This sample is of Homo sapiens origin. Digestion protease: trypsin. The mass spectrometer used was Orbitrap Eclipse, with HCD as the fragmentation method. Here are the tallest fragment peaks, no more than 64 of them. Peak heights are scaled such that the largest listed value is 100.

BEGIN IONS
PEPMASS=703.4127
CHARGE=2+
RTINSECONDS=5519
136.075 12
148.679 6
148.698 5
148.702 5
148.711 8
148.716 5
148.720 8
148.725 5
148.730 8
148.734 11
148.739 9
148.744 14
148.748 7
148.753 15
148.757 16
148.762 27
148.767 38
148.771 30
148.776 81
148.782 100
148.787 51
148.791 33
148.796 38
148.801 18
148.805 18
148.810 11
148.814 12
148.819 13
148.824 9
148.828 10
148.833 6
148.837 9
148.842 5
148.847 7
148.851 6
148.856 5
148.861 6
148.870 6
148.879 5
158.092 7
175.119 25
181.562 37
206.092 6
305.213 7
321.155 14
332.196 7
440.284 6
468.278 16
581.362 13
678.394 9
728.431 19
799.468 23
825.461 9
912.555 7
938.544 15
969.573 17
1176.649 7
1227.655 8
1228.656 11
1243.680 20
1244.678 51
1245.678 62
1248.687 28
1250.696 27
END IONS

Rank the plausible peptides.
1) (+304.21)-YLFALGVYR	confident

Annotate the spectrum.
[(136.075, "immonium Y"), (158.092, "y1-17"), (175.119, "y1"), (305.213, "intact tag"), (321.155, "y2-17"), (440.284, "a1"), (468.278, "b1"), (581.362, "b2"), (678.394, "y6"), (728.431, "b3"), (799.468, "b4"), (825.461, "y7"), (912.555, "b5"), (938.544, "y8"), (969.573, "b6")]

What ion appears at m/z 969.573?
m/z 969.573 corresponds to b6, i.e. the first 6 residues (YLFALG), charge 1+.

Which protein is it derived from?
ER lumen protein-retaining receptor 1 (KDELR1, P24390), residues 151 to 159.

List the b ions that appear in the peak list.
b1, b2, b3, b4, b5 and b6.

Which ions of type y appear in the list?
y1, y6, y7 and y8.